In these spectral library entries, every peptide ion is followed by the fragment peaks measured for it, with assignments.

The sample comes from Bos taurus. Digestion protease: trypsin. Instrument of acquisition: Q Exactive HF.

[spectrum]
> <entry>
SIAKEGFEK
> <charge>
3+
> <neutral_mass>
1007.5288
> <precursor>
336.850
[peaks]
- [70.03,6]
- [70.07,26]
- [72.08,44]
- [84.04,12] <imm E-H2O>
- [84.08,30] <imm K-NH3>
- [86.10,68] <imm L/I>
- [87.06,15]
- [88.04,27]
- [102.05,9] <imm E>
- [110.07,20]
- [120.08,22] <imm F>
- [128.11,6]
- [129.10,99] <y1-H2O>
- [130.09,14] <y1-NH3>
- [136.08,11]
- [147.11,24] <y1>
- [152.07,6]
- [159.11,20]
- [173.13,100] <a2>
- [175.12,17]
- [183.15,8]
- [187.11,7]
- [200.14,9] <internal AK>
- [201.12,15] <b2>
- [207.11,18]
- [212.97,6]
- [235.11,10]
- [235.63,10]
- [288.20,7]
- [291.14,6]
- [333.19,8]
- [369.19,12] <y6++>
- [404.71,25] <y7++>
- [461.25,11]
- [470.25,7]
- [480.24,8] <y4>
- [488.28,16]
- [574.33,9]
- [591.27,7] <y5-H2O>
- [609.29,23] <y5>
ID confidence: 0.99